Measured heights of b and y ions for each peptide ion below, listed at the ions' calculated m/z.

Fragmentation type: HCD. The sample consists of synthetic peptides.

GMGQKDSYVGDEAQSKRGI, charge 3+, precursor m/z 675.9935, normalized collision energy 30
189.07;41.5 <b2>
344.71;14.2 <y6(2+)>
345.22;28.2 <y3>
374.15;17.7 <b4>
380.23;55.5 <y7(2+)>
444.75;53.9 <y8(2+)>
473.32;24.4 <y4>
502.26;22.9 <y9(2+)>
530.77;51.8 <y10(2+)>
560.35;76.2 <y5>
569.75;29.0 <b11(2+)>
580.31;32.2 <y11(2+)>
617.27;16.0 <b6>
688.41;71.5 <y6>
704.30;24.4 <b7>
705.35;37.5 <y13(2+)>
759.45;66.6 <y7>
762.87;88.6 <y14(2+)>
826.92;99.5 <y15(2+)>
867.37;100.0 <b8>
888.49;32.0 <y8>
919.46;81.2 <y17(2+)>
966.43;35.9 <b9>
1023.46;19.5 <b10>
1060.54;87.8 <y10>
1138.48;25.8 <b11>

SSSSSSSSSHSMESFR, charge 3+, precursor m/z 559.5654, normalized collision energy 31
175.07;42.1 <b2>
175.12;10.2 <y1>
262.10;2.0 <b3>
409.22;8.7 <y3>
447.20;10.4 <y7(2+)>
490.72;8.2 <y8(2+)>
534.23;8.4 <y9(2+)>
538.26;6.1 <y4>
577.75;18.7 <y10(2+)>
621.26;40.7 <y11(2+)>
664.78;69.4 <y12(2+)>
669.30;11.9 <y5>
708.30;54.6 <y13(2+)>
751.81;100.0 <y14(2+)>
756.33;24.9 <y6>
795.33;8.8 <y15(2+)>
893.39;10.1 <y7>
980.43;6.5 <y8>
1067.46;7.6 <y9>
1154.49;2.9 <y10>
1241.52;2.3 <y11>

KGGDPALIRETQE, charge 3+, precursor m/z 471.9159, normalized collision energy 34
148.06;75.0 <y1>
186.12;2.7 <b2>
228.12;4.6 <b5(2+)>
243.15;3.4 <b3>
263.63;2.4 <b6(2+)>
276.12;1.7 <y2>
358.17;100.0 <b4>
454.77;7.6 <b9(2+)>
455.22;26.9 <b5>
480.26;0.6 <y8(2+)>
519.29;10.8 <b10(2+)>
526.26;90.4 <b6>
569.81;24.8 <b11(2+)>
633.84;14.6 <b12(2+)>
639.35;26.3 <b7>
662.31;12.3 <y5>
752.43;1.9 <b8>
775.39;18.5 <y6>
888.48;8.8 <y7>

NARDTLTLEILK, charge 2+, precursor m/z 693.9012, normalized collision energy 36
147.11;28.9 <y1>
186.09;1.1 <b2>
260.20;27.5 <y2>
336.18;0.2 <b6(2+)>
342.19;2.5 <b3>
373.28;6.8 <y3>
386.70;5.0 <b7(2+)>
443.24;4.2 <b8(2+)>
457.22;2.9 <b4>
502.32;2.7 <y4>
507.76;4.4 <b9(2+)>
558.26;1.9 <b5>
564.31;0.2 <b10(2+)>
615.41;1.1 <y5>
671.35;8.6 <b6>
716.46;1.4 <y6>
772.39;23.5 <b7>
885.48;23.4 <b8>
930.59;0.7 <y8>
1014.52;100.0 <b9>
1045.61;1.1 <y9>
1127.61;20.7 <b10>
1240.69;5.8 <b11>